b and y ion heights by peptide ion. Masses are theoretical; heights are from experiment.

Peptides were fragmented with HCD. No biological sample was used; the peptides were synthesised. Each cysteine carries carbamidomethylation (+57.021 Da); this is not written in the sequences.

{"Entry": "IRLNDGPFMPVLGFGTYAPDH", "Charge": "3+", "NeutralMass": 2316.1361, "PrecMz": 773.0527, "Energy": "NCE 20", "mzs": [156.077,270.192,271.104,352.156,368.156,383.714,439.194,454.201,457.248,482.712,497.319,522.768,539.254,571.295,602.257,612.346,620.829,637.314,669.368,677.371,702.834,703.305,705.882,760.326,766.421,779.416,807.927,824.895,858.451,907.394,913.489,939.982,964.416,975.501,1044.530,1077.500,1176.568,1240.651,1273.621,1353.735,1404.662,1410.756], "intensities": [6,2,2,1,42,3,27,6,14,3,1,27,14,29,21,15,47,86,9,40,9,24,26,63,2,17,10,1,7,28,34,4,100,7,77,27,5,21,34,5,2,6], "ann": ["y1","b2","y2","y6(2+)","y3","b7(2+)","y4","y8(2+)","b8(2+)","y9(2+)","b4","b9(2+)","y10(2+)","b10(2+)","y5","b5","b11(2+)","y12(2+)","b6","b12(2+)","y13(2+)","y6","b13(2+)","y7","b7","b14(2+)","b15(2+)","y15(2+)","b16(2+)","y8","b8","b17(2+)","y9","b18(2+)","b9","y10","y11","b11","y12","b12","y13","b13"]}

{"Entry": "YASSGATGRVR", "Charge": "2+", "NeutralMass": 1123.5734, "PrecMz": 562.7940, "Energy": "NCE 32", "mzs": [175.119,235.108,274.187,294.682,322.140,358.712,402.228,445.744,481.262,487.310,588.358,659.395,716.416,803.448,851.401,890.480,950.469,961.517], "intensities": [73,88,8,5,18,15,25,100,63,8,22,7,22,20,23,57,27,7], "ann": ["y1","b2","y2","y5(2+)","b3","y7(2+)","y8(2+)","y9(2+)","y10(2+)","y4","y5","y6","y7","y8","b9","y9","b10","y10"]}

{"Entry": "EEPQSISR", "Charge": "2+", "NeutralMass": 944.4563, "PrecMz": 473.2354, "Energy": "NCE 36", "mzs": [175.119,259.092,262.151,295.666,344.193,375.235,462.267,590.326,687.378,816.421], "intensities": [17,8,22,1,47,13,100,70,93,1], "ann": ["y1","b2","y2","y5(2+)","y6(2+)","y3","y4","y5","y6","y7"]}

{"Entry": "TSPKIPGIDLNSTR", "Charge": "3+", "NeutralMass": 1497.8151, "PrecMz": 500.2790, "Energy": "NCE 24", "mzs": [175.119,189.087,295.666,353.180,363.199,397.742,455.256,477.242,527.319,543.301,590.326,655.875,681.393,705.353,794.477,875.458,909.504,972.511,1085.595], "intensities": [3,40,4,5,14,4,4,64,14,5,28,100,29,52,4,3,24,34,4], "ann": ["y1","b2","y5(2+)","y6(2+)","y3","b8(2+)","b9(2+)","y4","b5","y10(2+)","y5","y12(2+)","b7","y6","b8","y8","b9","y9","y10"]}

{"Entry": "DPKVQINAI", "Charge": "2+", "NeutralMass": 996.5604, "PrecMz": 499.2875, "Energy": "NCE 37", "mzs": [132.102,203.139,213.087,284.658,317.182,341.182,398.222,440.250,568.309,681.393,795.436,866.473], "intensities": [93,54,18,13,4,35,3,46,100,49,11,5], "ann": ["y1","y2","b2","b5(2+)","y3","b3","b7(2+)","b4","b5","b6","b7","b8"]}

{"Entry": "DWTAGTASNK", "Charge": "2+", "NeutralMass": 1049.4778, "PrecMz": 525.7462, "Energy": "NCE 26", "mzs": [147.113,302.114,348.188,403.161,577.294,648.331,749.379], "intensities": [5,47,5,13,38,49,100], "ann": ["y1","b2","y3","b3","y6","y7","y8"]}

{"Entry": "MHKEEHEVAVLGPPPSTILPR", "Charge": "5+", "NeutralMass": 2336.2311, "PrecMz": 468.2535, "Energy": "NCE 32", "mzs": [175.119,199.104,269.107,272.172,385.256,440.766,454.227,461.198,489.293,498.340,510.732,546.251,595.785,599.388,652.327,680.838,686.420,729.364,783.472,880.525,1091.494], "intensities": [35,5,32,65,53,23,4,11,14,22,27,100,64,11,7,71,8,7,21,22,5], "ann": ["y1","b3(2+)","b2","y2","y3","y8(2+)","b12(3+)","b7(2+)","y9(2+)","y4","b8(2+)","b9(2+)","b10(2+)","y5","b11(2+)","b12(2+)","y6","b13(2+)","y7","y8","b9"]}

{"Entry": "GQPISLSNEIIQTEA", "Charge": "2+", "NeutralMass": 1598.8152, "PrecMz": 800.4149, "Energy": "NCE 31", "mzs": [186.087,219.098,283.140,320.145,396.224,448.204,483.256,561.288,596.340,683.372,797.415,926.458,1039.542,1152.626], "intensities": [100,28,38,55,34,32,10,20,20,15,6,26,28,11], "ann": ["b2","y2","b3","y3","b4","y4","b5","y5","b6","b7","b8","b9","b10","b11"]}

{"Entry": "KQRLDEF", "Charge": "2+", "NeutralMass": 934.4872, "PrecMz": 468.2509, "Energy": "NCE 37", "mzs": [166.086,257.161,263.677,295.129,321.190,385.711,413.262,526.346,641.373,679.341,770.416,807.400], "intensities": [75,3,4,1,30,9,13,8,49,31,19,100], "ann": ["y1","b2","b4(2+)","y2","b5(2+)","b6(2+)","b3","b4","b5","y5","b6","y6"]}

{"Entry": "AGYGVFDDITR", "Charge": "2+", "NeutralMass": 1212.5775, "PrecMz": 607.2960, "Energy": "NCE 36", "mzs": [129.066,175.119,276.167,292.129,349.151,383.690,389.251,448.219,504.278,619.305,766.373,865.441,922.463,1085.526,1142.548], "intensities": [4,14,6,5,16,1,29,1,37,26,100,22,68,4,3], "ann": ["b2","y1","y2","b3","b4","y6(2+)","y3","b5","y4","y5","y6","y7","y8","y9","y10"]}

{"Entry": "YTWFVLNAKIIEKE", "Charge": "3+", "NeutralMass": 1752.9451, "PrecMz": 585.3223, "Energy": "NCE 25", "mzs": [148.060,265.118,276.155,316.187,380.234,405.198,415.753,451.198,472.774,518.282,529.316,578.850,598.266,631.366,652.385,697.334,745.424,759.461,795.948,830.498,944.541,1057.625,1156.694,1303.762], "intensities": [4,32,5,1,1,3,1,2,3,2,9,24,1,2,50,1,100,1,22,2,3,4,3,1], "ann": ["y1","b2","y2","y5(2+)","y6(2+)","y3","y7(2+)","b3","y8(2+)","y4","y9(2+)","y10(2+)","b4","y5","y11(2+)","b5","y12(2+)","y6","y13(2+)","y7","y8","y9","y10","y11"]}

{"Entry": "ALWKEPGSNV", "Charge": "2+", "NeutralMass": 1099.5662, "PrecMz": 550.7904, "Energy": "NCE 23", "mzs": [118.086,185.128,232.129,319.161,371.208,376.183,435.229,458.730,473.235,492.251,515.272,602.278,628.345,725.398,730.373,782.420,869.452,916.452,983.495,1029.536], "intensities": [5,47,15,2,10,1,1,71,32,12,12,8,20,2,40,5,18,100,17,1], "ann": ["y1","b2","y2","y3","b3","y4","b8(2+)","y8(2+)","y5","b9(2+)","y9(2+)","y6","b5","b6","y7","b7","b8","y8","b9","y9"]}

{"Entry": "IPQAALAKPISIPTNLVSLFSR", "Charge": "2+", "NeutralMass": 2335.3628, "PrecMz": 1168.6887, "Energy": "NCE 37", "mzs": [175.119,211.144,339.203,410.240,481.277,594.361,665.398,1133.631,1333.747,1543.884,1671.979,1743.016], "intensities": [4,6,6,14,44,13,5,31,11,100,11,12], "ann": ["y1","b2","b3","b4","b5","b6","b7","y10","y12","y14","y15","y16"]}

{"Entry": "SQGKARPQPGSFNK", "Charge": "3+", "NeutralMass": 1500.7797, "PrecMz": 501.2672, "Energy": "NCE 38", "mzs": [131.081,147.113,216.098,261.156,273.119,325.169,408.224,427.236,472.251,495.256,504.273,547.789,551.294,552.278,615.341,621.323,643.852,649.330,853.464,874.442,1094.570], "intensities": [7,53,60,41,12,7,5,5,7,10,9,17,31,14,16,5,100,41,18,10,6], "ann": ["y2(2+)","y1","b2","y2","b3","y6(2+)","y3","b8(2+)","b5","y4","b10(2+)","b11(2+)","y10(2+)","y5","y11(2+)","b12(2+)","y12(2+)","y6","b8","y8","b11"]}